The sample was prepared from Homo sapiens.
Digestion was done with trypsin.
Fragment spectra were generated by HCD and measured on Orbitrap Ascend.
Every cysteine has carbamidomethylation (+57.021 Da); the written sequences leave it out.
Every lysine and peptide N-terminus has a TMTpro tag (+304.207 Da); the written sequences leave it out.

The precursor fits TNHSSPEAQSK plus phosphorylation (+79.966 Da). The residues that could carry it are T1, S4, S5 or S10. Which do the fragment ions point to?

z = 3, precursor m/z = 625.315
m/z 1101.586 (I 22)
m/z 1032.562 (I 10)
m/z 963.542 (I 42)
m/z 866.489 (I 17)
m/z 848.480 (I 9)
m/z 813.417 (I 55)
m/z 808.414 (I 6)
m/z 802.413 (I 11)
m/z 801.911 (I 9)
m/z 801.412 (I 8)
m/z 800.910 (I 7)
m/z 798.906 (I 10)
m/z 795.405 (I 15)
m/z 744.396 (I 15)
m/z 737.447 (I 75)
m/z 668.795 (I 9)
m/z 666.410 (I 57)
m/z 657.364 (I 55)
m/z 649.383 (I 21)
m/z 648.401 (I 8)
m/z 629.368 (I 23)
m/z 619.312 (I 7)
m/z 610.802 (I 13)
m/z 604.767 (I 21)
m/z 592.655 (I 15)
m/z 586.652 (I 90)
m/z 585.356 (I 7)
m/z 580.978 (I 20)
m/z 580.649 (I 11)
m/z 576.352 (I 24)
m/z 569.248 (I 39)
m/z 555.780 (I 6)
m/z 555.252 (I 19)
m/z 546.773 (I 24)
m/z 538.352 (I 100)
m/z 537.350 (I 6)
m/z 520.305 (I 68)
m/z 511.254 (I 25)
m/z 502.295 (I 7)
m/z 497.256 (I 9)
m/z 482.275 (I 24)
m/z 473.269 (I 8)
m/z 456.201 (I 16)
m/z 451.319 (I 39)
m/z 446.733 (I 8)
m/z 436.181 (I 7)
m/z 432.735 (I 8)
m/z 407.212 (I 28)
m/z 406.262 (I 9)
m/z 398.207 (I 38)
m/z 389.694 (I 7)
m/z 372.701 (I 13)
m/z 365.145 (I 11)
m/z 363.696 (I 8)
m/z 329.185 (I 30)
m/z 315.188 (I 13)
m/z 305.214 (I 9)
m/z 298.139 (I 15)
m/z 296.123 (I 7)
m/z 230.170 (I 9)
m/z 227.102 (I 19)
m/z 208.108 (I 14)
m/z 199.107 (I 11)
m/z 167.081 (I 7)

The modification is located at S5, i.e. TNHSS[+79.9663]PEAQSK. Putting the modification on S5 matches b4++ at 372.701 and b4 at 744.396; putting it on S4 does not. The observation of b3++ at 329.185, b2 at 520.305 and b3 at 657.364 is consistent with S5 and inconsistent with T1. The fragment evidence, y2 at 538.352, y3 at 666.410 and y4 at 737.447, agrees with S5 but not with S10.

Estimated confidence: 0.99
Peak assignments:
mz,ion
451.32,y1
538.35,y2
666.41,y3
737.45,y4
866.49,y5
963.54,y6
482.28,y6++
406.26,b1
520.31,b2
657.36,b3
329.19,b3++
744.40,b4
372.70,b4++
456.20,b5++
569.25,b7++
604.77,b8++
668.80,b9++
648.40,y3-H2O
649.38,y3-NH3
848.48,y5-H2O
473.27,y6-H2O++
1032.56,y7-H3PO4
502.30,b2-H2O
363.70,b4-H2O++
813.42,b5-H3PO4
407.21,b5-H3PO4++
555.78,b8-H3PO4++
629.37,a3
592.66,p-H3PO4+++
619.31,p-H2O+++
199.11,internal-PE-CO
227.10,internal-PE
298.14,internal-PEA
305.21,whole tag